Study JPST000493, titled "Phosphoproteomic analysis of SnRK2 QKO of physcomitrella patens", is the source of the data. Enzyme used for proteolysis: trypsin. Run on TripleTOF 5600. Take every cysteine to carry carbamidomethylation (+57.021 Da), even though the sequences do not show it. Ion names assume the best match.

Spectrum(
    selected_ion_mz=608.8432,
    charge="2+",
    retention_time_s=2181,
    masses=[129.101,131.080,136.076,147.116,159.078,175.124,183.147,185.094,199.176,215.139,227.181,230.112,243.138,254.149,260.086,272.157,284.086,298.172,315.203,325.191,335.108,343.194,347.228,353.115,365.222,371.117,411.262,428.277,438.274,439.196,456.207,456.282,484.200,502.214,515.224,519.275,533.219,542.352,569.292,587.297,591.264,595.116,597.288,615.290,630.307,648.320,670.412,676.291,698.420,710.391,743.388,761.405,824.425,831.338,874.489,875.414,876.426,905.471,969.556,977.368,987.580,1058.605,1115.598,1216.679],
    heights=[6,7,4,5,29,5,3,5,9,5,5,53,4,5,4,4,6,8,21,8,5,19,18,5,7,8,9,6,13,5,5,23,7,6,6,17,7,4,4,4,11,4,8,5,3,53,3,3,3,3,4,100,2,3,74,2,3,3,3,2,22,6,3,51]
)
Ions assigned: {"347.228": "y3 +SIK", "519.275": "y5 +GD", "648.320": "y6 +E", "761.405": "y7 +L", "874.489": "y8 +L", "987.580": "y9 +L", "1058.605": "y10 +A", "159.078": "b2 +TG", "230.112": "b3 +A", "343.194": "b4 +L", "456.282": "b5 +L", "698.420": "b7 +LE", "129.101": "y1-H2O", "630.307": "y6-H2O", "743.388": "y7-H2O", "969.556": "y9-H2O", "325.191": "b4-H2O", "438.274": "b5-H2O", "131.080": "a2", "315.203": "a4", "670.412": "a7", "1216.679": "p", "260.086": "GDS internal"}
Peptide: TGALLLEGDSIK (99%)
PTMs: none
Formula: C53H93N13O19
Calculated mass: 1215.6711 Da
Intensity explained: 72%
Neutral mass: 1215.672 Da